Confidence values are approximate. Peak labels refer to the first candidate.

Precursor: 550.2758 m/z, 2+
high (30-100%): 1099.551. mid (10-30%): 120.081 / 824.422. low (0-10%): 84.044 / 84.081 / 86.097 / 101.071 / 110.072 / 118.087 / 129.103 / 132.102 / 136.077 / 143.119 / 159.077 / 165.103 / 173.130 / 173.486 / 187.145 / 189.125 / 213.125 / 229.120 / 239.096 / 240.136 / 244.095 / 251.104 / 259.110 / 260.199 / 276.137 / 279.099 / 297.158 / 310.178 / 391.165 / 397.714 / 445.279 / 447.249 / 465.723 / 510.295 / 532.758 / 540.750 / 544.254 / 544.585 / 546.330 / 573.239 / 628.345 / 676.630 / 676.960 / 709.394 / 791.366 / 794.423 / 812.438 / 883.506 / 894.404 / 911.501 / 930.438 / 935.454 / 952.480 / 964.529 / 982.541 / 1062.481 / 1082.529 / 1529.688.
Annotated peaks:
  132.102 y1+ +I
  260.199 y2+ +K
  445.279 y4+ +GQ
  546.330 y5+ +T
  709.394 y6+ +Y
  824.422 y7+ +D
  952.480 y8+ +Q
  276.137 b2+ +FQ
  391.165 b3+ +D
  935.454 y8-NH3+
  259.110 b2-NH3+
  1099.551 precursor+
  84.044 Imm-Q-NH3
  84.081 Imm-K-NH3
  86.097 Imm-L/I
  101.071 Imm-Q
  120.081 Imm-F
  136.077 Imm-Y
Call: FQDYTGQKI [confident, 99%]
PTMs: none
Chemical formula: C50H74N12O16
Source protein: Zinc finger CCHC domain-containing protein 17 (ZCCHC17, Q9NP64)
Protein positions: 115-123
Neutral mass: 1098.537 Da

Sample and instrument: Species: Homo sapiens. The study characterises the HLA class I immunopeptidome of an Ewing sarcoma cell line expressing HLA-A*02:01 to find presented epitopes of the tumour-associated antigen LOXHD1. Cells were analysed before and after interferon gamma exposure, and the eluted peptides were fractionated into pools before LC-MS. The workflow contained no protease digestion step. The measurements were made on Orbitrap Fusion.